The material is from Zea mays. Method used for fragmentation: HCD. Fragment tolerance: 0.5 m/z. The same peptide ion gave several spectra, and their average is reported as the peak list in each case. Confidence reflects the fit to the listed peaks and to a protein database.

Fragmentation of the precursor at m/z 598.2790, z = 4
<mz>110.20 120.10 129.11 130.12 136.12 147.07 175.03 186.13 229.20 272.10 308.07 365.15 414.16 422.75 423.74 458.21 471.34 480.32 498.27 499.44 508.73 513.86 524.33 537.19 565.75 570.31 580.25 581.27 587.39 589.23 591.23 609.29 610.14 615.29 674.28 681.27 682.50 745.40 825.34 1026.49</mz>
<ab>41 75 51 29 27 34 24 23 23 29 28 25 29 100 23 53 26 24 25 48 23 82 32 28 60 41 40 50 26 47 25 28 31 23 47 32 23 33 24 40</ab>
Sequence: HPNHENDATGGSFPALAGHSM[Oxidation]VK [0.99]
Mods: oxidation on M21 | Molecular formula: C101H152N32O34S | Monoisotopic mass: 2389.0869 Da | Share of listed intensity explained: 58% | Backbone bonds with an ion: 13 of 22 | Stretches of unproven order: H1-N3, H4-E5, A8-T9, P14-L16, G18-H19, S20-V22
Assignments: 147.07 is y1, 480.32 is y4, 674.28 is y6, 745.40 is y7, 1026.49 is y10, 513.86 is y10^2, 587.39 is y11^2, 681.27 is y20^3, 175.03 is b3^2, 615.29 is b5, 308.07 is b5^2, 365.15 is b6^2, 422.75 is b7^2, 508.73 is b9^2, 537.19 is b10^2, 565.75 is b11^2, 609.29 is b12^2, 129.11 is y1-H2O, 229.20 is y2-NH3, 110.20 is imm H, 120.10 is imm F